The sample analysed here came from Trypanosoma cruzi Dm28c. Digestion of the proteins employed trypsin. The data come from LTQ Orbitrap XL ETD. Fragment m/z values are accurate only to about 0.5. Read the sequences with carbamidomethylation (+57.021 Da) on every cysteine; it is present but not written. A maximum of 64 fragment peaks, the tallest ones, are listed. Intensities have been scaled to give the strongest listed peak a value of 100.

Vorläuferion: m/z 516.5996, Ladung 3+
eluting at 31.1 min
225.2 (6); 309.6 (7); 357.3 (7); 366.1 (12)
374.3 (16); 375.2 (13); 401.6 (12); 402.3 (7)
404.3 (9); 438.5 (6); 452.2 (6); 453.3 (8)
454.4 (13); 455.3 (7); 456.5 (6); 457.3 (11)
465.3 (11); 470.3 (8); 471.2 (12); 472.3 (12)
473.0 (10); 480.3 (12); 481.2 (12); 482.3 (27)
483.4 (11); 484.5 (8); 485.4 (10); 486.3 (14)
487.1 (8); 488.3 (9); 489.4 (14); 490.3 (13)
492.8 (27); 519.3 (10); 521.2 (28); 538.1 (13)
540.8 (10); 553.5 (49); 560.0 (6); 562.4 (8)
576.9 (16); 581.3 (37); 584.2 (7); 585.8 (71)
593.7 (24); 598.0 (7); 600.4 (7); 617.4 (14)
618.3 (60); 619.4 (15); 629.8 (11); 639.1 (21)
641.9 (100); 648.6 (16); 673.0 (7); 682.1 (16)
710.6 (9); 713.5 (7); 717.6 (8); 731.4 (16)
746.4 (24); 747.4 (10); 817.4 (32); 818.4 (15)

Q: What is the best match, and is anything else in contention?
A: VRETMEALDEARK [0.98]

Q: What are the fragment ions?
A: y5 = 618.3 | b7 = 817.4 | b6 = 746.4 | y3 = 374.3 | y6 = 731.4 | y5+i = 619.4 | b7+i = 818.4 | b4 = 486.3 | b5 = 617.4 | b6+i = 747.4 | y6-H2O = 713.5

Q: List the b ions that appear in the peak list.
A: b4, b5, b6 and b7.

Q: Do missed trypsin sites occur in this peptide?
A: Yes, 2: after R2 and R12.

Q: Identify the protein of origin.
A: Flagellar attachment zone protein 1 conserved domain-containing protein (C3747_95g109, A0A2V2WHL2), residues 120 to 132 (not unique: other genes encoding it, 3).